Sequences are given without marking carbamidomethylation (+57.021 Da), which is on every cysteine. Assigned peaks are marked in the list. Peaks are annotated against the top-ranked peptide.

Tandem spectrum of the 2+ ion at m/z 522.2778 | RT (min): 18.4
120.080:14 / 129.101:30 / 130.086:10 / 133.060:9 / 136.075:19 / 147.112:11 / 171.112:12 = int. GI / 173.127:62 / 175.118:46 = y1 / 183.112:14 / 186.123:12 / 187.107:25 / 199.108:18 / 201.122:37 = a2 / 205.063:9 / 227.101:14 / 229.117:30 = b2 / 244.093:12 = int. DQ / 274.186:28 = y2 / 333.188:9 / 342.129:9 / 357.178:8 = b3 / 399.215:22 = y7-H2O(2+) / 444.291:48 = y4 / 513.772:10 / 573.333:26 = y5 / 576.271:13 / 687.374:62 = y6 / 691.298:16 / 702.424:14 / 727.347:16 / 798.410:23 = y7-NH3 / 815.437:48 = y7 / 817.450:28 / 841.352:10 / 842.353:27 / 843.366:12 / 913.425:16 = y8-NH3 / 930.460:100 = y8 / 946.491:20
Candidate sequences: {"IDQNEGIVR": "99%"}
Chemical formula: C43H74N14O16 | Theoretical neutral mass: 1042.5407 Da | Cleavages seen: 7 of 8

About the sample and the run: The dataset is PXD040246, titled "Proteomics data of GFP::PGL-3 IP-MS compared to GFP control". The sample comes from Caenorhabditis elegans. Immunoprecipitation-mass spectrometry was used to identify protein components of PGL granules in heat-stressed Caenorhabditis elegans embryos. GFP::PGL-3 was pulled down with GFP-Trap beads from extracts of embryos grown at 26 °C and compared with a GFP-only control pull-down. Recorded for this sample: material: embryos; treatment: heat stress (26 °C); extract: GFP-Trap immunoprecipitation. Proteins were cut into peptides with trypsin. Instrument: Orbitrap Exploris 480; fragmentation: HCD.